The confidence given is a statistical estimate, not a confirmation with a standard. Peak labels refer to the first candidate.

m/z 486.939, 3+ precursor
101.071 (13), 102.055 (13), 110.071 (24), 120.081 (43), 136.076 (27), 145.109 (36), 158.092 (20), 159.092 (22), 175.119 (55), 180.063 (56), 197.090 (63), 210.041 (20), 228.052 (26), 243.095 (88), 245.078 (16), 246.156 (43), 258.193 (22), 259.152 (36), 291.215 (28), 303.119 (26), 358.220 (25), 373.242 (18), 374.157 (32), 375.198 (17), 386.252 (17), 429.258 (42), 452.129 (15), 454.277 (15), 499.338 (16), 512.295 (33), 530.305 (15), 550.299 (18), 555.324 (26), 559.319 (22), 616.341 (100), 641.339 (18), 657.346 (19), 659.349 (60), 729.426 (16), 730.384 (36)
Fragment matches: 175.12: y1 +R; 246.16: y2 +A; 375.20: y3 +E; 559.32: y5 +AL; 616.34: y6 +G; 729.43: y7 +L; 259.15: b1 +(itraq4)-N; 358.22: b2 +V; 429.26: b3 +A; 530.31: b4 +T; 659.35: b5 +E; 730.38: b6 +A; 158.09: y1-NH3; 512.30: b4-H2O; 641.34: b5-H2O; 102.06: E immonium; 145.11: whole tag
Candidate: (itraq4)-NVATEALGALEAR
Match confidence: almost certain
Calculated mass: 1457.7960 Da
From protein: Receptor expression-enhancing protein 6 (Reep6, Q9JM62)
Position in protein: 16-28
Organism: Mus musculus

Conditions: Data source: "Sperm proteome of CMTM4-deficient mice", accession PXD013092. Sample origin: Mus musculus. Proteins were cut into peptides with trypsin. The peptides were measured on Q Exactive.